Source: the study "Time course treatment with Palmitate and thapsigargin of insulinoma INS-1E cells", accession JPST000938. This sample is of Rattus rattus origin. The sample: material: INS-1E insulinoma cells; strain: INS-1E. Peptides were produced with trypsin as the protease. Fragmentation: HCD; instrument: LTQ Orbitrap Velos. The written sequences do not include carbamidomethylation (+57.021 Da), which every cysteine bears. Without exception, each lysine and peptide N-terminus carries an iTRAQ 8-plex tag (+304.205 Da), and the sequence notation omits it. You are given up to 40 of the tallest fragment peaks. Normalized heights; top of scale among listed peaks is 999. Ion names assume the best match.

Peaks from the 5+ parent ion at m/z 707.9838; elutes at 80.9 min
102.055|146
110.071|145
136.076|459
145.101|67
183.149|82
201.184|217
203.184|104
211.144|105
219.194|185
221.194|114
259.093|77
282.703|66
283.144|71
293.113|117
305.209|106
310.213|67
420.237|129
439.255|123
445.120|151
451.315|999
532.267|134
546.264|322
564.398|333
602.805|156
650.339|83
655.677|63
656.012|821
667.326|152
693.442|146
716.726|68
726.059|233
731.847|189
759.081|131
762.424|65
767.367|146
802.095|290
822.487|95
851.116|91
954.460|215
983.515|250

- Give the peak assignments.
  451.315 is y(1), 656.012 is b(11)(3+), 136.076 is imm Y, 564.398 is y(2), 546.264 is b(6)(2+), 802.095 is b(15)(3+), 983.515 is b(11)(2+), 726.059 is b(13)(3+), 954.460 is b(5), 731.847 is b(9)(2+), 602.805 is b(7)(2+), 667.326 is b(8)(2+), 767.367 is b(10)(2+), 102.055 is imm E, 693.442 is y(3), 110.071 is imm H, 759.081 is b(14)(3+), 420.237 is b(1), 439.255 is internal-PLVE, 293.113 is internal-YE, 305.209 is intact tag, 211.144 is internal-PL, 822.487 is y(4), 851.116 is b(16)(3+), 183.149 is internal-PL-CO, 259.093 is internal-EE, 310.213 is internal-PLV, 282.703 is y(2)(2+), 762.424 is internal-EEAK

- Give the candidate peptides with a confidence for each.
  - DFCLNHLEEAKPLVEFYEEIK - confident

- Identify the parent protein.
  G protein-coupled receptor kinase (Grk2, F1LMA4, Rattus norvegicus), residues 70 to 90.